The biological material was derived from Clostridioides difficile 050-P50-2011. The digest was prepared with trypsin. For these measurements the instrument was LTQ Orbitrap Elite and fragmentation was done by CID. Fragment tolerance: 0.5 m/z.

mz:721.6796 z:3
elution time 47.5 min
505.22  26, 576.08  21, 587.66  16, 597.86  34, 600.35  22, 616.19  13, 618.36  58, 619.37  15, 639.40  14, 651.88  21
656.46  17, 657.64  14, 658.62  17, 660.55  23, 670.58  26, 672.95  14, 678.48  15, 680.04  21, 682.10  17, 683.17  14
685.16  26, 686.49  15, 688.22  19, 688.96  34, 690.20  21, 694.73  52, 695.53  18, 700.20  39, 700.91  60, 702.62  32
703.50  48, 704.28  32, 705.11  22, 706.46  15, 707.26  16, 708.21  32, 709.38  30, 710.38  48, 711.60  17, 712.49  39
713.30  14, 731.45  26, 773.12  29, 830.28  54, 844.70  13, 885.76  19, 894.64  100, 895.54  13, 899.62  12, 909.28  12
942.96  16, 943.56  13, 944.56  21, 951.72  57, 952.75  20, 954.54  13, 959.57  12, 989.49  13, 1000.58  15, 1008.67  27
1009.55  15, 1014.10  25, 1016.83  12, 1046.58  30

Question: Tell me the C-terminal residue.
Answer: K (lysine).

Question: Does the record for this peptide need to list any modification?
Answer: Yes, the following: oxidation on M1.

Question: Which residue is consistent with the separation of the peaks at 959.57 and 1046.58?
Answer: The match is serine (S): gap 87.01, residue mass 87.03.

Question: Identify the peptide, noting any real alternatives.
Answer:
  M[+15.9949]NNENEQLKSDLLINDEK | firm

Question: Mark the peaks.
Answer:
y4 or b4 505.22
y5-H2O 600.35
y5 618.36
y5 13C 619.37
b11(2+) 660.55
y6 731.45
y13(2+) 773.12
y14(2+) or b14(2+) 830.28
y15(2+) 894.64
b16(2+) 944.56
y16(2+) 951.72
y8 959.57
b8 989.49
y17(2+) 1008.67
y9 1046.58

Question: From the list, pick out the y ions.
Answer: y5, y6, y8, y9, y13, y15, y16 and y17.

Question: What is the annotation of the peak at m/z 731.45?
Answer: What appears at m/z 731.45 is y6, namely the last 6 residues (LINDEK), charge 1+.

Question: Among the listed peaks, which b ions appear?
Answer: b8, b11 and b16.

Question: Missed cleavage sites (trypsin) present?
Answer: The chain stayed uncut after K9, which makes 1.